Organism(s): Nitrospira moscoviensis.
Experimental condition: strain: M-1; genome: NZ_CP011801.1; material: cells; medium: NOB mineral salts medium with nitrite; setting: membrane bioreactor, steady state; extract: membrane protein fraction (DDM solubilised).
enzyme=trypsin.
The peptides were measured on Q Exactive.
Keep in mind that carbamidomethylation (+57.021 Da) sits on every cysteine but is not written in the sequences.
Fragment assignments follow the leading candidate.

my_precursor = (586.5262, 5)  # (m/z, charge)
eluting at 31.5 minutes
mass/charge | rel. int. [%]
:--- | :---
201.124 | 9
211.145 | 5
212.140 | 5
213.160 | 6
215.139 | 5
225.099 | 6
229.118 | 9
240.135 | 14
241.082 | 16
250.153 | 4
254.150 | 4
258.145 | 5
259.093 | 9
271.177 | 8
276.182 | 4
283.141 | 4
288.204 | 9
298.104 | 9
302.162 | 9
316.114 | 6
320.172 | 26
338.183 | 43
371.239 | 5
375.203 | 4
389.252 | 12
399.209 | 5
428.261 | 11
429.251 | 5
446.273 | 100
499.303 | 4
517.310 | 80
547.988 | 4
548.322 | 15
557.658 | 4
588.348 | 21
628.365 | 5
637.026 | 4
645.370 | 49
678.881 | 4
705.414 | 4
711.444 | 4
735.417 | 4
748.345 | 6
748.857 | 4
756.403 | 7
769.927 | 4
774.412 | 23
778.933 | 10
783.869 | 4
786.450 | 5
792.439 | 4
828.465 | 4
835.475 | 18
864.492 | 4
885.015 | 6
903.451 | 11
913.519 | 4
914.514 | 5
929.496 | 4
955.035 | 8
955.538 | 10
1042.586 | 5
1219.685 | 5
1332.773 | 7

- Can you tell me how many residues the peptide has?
  The peptide has 28 residues.

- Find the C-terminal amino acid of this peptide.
  R (arginine).

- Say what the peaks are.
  {"201.124": "b2", "211.145": "int PL", "213.160": "int VL", "215.139": "int TL", "225.099": "int SH", "229.118": "int VE", "240.135": "int KE-H2O", "241.082": "int EE-H2O", "250.153": "y5-H2O++", "258.145": "int KE", "259.093": "int EE", "271.177": "y2-NH3", "288.204": "y2", "298.104": "int EEG-H2O", "316.114": "int EEG", "320.172": "b3-H2O", "338.183": "b3", "371.239": "y3-H2O", "389.252": "y3", "428.261": "y4-H2O", "429.251": "y4-NH3", "446.273": "y4", "499.303": "y5-H2O", "517.310": "y5", "548.322": "b5", "588.348": "y6", "645.370": "b6", "678.881": "b12++", "705.414": "int PLPFHL", "756.403": "y8-H2O", "769.927": "b14-H2O++", "774.412": "y8", "778.933": "b14++", "792.439": "b7", "835.475": "b15++", "885.015": "b16++", "903.451": "y9", "913.519": "b17++", "929.496": "b8", "955.035": "b18-H2O++", "955.538": "b18-NH3++", "1042.586": "b9"}

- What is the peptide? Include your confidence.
    ISHPLPFHLKEGTVLVGTVEEGAAGTLR (confidence 99%)

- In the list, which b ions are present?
  b2, b3, b5, b6, b7, b8, b9, b12, b14, b15, b16 and b17.